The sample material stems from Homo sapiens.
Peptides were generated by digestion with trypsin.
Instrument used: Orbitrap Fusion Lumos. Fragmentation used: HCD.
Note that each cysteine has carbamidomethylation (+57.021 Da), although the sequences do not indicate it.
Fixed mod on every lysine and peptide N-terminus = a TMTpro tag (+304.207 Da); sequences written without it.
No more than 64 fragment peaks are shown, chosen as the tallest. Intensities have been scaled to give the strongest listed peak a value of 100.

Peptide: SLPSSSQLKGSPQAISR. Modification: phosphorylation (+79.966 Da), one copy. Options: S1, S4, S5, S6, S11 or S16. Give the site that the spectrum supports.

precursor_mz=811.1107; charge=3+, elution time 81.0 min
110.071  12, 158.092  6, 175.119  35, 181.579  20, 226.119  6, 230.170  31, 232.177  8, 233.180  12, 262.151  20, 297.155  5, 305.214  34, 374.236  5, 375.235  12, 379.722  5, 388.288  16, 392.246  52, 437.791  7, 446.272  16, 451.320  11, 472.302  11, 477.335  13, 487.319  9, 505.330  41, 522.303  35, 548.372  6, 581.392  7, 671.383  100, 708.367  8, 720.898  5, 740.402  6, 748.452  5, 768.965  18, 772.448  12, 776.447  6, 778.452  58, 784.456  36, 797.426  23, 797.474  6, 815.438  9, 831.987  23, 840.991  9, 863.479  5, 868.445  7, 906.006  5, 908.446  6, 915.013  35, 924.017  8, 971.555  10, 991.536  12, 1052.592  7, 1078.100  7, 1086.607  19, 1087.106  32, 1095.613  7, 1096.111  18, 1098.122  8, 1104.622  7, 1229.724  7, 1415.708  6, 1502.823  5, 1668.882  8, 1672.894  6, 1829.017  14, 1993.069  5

Result: site S11, SLPSSSQLKGS[+79.9663]PQAISR. The ions b9++ at 768.965, b7 at 991.536 and b8 at 1104.622 fit S11 and not S6. The signal assigned to y2 at 262.151, y4 at 446.272 and y6 at 671.383 is compatible with S11 and not with S16. b9++ at 768.965, b7 at 991.536 and b8 at 1104.622 can be matched with the modification on S11, but not with it on S5.

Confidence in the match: firm
Ion assignments: y1-NH3 158.092, y1 175.119, internal PQ 226.119, y2 262.151, internal PQA 297.155, intact tag 305.214, y3 375.235, b1 392.246, y4 446.272, a2 477.335, b2-H2O 487.319, b2 505.330, y6 671.383, y10++ 720.898, y7-H3PO4 740.402, a5 748.452, b9++ 768.965, b5 776.447, precursor-H3PO4+++ 778.452, y8-H3PO4 797.426, b10++ 797.474, b11-H3PO4++ 831.987, b6 863.479, y15-H3PO4++ 915.013, y16-H3PO4++ 971.555, b7 991.536, b8-H2O 1086.607, b8 1104.622, y9-H3PO4 1229.724, y15-H3PO4 1829.017